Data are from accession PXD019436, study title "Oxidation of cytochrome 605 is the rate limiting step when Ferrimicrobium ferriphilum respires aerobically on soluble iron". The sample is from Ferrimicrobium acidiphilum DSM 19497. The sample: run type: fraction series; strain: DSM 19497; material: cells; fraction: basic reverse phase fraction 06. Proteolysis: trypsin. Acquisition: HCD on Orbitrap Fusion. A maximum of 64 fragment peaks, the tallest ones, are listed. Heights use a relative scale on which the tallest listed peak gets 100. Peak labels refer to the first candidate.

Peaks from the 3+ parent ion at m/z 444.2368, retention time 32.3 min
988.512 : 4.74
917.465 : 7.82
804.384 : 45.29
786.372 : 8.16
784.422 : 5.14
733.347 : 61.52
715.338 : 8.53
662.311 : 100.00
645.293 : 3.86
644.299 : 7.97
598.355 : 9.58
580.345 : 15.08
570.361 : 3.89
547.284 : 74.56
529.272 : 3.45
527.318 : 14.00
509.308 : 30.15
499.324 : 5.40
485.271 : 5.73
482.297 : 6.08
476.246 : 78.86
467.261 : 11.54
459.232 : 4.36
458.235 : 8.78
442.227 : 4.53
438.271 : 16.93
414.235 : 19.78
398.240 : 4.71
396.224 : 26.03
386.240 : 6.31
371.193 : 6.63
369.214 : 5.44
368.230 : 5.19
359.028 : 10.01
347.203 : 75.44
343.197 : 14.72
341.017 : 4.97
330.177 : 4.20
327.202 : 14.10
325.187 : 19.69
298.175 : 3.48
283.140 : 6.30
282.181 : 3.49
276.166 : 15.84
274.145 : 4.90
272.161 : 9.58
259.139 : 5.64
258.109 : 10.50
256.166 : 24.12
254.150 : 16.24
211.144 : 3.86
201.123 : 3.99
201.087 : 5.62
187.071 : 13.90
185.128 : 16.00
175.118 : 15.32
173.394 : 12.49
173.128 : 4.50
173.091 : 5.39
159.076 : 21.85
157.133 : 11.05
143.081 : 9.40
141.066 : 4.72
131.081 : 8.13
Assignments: y1 +R (175.12), y2 +T (276.17), y3 +A (347.20), y4 +E (476.25), y5 +A (547.28), y5^2+ (274.15), y6 +D (662.31), y7 +A (733.35), y8 +A (804.38), y9 +L (917.47), y10 +A (988.51), b2 +AS (159.08), b3 +I (272.16), b4 +A (343.20), b5 +A (414.24), b6 +L (527.32), b7 +A (598.36), b9 +AD (784.42), y2-NH3 (259.14), y3-NH3 (330.18), y4-H2O (458.24), y5-H2O (529.27), y6-H2O (644.30), y7-H2O (715.34), y8-H2O (786.37), b2-H2O (141.07), b3-H2O (254.15), b4-H2O (325.19), b5-H2O (396.22), b6-H2O (509.31), b7-H2O (580.35), a2 (131.08), a5 (386.24), a6 (499.32), a7 (570.36), internal-AA (143.08), internal-IA-CO (157.13), internal-AT (173.09), internal-SI-CO (173.13), internal-IA (185.13), internal-AD (187.07), internal-AE (201.09), internal-SI (201.12), internal-IAA (256.17), internal-AAD (258.11), internal-AALA (327.20), internal-LAAD (371.19)
Ranking:
1. ASIAALAADAEATR - 0.99
Modified residues: none
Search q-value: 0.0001
Source protein: Aminotransferase (FEAC_05990, A0A0D8FWK7)
Protein's organism: Ferrimicrobium acidiphilum
Precursor neutral mass: 1329.689 Da